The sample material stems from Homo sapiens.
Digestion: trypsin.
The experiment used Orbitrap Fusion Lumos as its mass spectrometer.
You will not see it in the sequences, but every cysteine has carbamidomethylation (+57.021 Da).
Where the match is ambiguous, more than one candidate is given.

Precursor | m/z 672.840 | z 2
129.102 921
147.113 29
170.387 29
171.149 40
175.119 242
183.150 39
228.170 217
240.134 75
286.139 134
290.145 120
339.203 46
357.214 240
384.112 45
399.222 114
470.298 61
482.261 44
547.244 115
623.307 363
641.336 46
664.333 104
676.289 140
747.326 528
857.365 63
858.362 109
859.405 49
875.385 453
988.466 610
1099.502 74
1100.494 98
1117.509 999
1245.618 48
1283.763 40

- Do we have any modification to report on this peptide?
  No, there is none to report.

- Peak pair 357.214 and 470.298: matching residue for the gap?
  Peak-to-peak difference 113.084; matches leucine or isoleucine (L/I), residue mass 113.084.

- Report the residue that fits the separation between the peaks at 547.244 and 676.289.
  The gap equals 129.045 and corresponds to glutamate (E), which has a residue mass of 129.043.

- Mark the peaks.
  - 175.12: y1
- 290.15: y2
- 547.24: y4
- 676.29: y5
- 747.33: y6
- 875.39: y7
- 988.47: y8
- 1117.51: y9
- 1245.62: y10
- 623.31: y10++
- 228.17: b2
- 357.21: b3
- 470.30: b4
- 857.37: y7-H2O
- 858.36: y7-NH3
- 1099.50: y9-H2O
- 1100.49: y9-NH3
- 339.20: b3-H2O
- 664.33: precursor-NH3++

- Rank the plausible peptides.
  * VKELQAEQEDR (99%)

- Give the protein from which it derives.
  Vigilin (HDLBP, Q00341), residues 1038 to 1048.

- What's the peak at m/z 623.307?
  Peak m/z 623.307 -> y10++: the last 10 residues (KELQAEQEDR), charge 2+.

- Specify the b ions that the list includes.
  b2, b3 and b4.